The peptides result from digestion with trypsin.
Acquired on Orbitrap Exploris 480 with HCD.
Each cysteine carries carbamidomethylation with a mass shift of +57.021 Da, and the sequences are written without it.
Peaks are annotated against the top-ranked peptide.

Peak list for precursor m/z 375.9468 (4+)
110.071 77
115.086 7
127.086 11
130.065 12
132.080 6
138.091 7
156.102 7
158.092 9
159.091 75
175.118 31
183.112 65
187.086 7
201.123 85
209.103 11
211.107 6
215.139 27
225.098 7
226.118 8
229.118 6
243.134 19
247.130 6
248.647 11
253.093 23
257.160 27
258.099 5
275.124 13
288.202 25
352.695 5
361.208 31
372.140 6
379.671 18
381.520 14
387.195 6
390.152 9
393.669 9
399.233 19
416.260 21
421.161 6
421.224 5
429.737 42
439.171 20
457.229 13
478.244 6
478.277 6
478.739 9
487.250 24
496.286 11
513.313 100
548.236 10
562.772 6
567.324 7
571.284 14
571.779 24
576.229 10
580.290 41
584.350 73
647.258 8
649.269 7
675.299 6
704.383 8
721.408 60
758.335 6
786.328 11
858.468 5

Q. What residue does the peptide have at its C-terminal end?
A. It is arginine (R).

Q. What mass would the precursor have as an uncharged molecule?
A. From (m/z − 1.00728) × 4 we get 1499.758 Da.

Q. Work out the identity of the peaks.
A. y1+ 175.118 | y2+ 288.202 | y3+ 416.260 | y4+ 513.313 | y4++ 257.160 | y5+ 584.350 | y6+ 721.408 | y6++ 361.208 | y7+ 858.468 | y7++ 429.737 | y8++ 487.250 | y9++ 580.290 | y9+++ 387.195 | b2+ 243.134 | y1-NH3+ 158.092 | y3-NH3+ 399.233 | y4-NH3+ 496.286 | y4-NH3++ 248.647 | y5-NH3+ 567.324 | y6-NH3+ 704.383 | y6-NH3++ 352.695 | y7-NH3++ 421.224 | y8-H2O++ 478.244 | y8-NH3++ 478.739 | y9-H2O++ 571.284 | y9-NH3++ 571.779 | a2+ 215.139 | internal-EV-CO 201.123 | internal-HA 209.103 | internal-EV-H2O 211.107 | internal-DH-CO 225.098 | internal-PQ 226.118 | internal-EV 229.118 | internal-HH-CO 247.130 | internal-DH 253.093 | internal-HH 275.124 | internal-DHH 390.152 | internal-WDH 439.171 | internal-WDHH 576.229 | imm(H) 110.071 | imm(W) 159.091

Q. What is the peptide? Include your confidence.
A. IEVWDHHAPQLR
Assignment confidence: very strong
Lower-ranked matches: n/a